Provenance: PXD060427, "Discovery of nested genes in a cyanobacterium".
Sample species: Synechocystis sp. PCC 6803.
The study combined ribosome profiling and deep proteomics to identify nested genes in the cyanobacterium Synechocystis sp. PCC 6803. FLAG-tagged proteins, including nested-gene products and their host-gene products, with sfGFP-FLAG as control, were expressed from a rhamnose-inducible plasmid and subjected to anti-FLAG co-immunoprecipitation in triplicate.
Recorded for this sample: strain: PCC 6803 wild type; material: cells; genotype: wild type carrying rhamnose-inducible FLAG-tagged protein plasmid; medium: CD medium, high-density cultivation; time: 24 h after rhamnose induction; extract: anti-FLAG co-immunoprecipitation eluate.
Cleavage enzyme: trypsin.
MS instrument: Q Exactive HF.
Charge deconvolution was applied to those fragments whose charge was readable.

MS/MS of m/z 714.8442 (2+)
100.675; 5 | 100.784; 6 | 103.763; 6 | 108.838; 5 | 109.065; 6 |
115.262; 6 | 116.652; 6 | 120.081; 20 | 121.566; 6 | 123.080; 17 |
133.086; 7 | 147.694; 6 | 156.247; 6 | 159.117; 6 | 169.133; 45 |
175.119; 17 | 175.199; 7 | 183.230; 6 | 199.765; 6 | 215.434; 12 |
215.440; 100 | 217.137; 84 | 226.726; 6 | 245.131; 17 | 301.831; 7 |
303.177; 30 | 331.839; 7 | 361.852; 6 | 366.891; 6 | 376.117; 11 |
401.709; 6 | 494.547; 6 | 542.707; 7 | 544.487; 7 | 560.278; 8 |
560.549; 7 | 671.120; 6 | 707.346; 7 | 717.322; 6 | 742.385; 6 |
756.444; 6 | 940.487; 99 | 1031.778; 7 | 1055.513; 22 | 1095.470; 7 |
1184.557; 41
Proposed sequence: IMEDPTYYQLR (confidence 98%)
Modified residues: none
Precursor mass error: -1.2 ppm
Backbone bonds with an ion: 5 of 10
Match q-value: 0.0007
Residues the ladder does not order: I1-M2, P5-T6, Y7-L10
Peak annotations:
175.119  y1
217.137  a2
245.131  b2
376.117  int. MED
742.385  y5
940.487  y7
1055.513  y8
1184.557  y9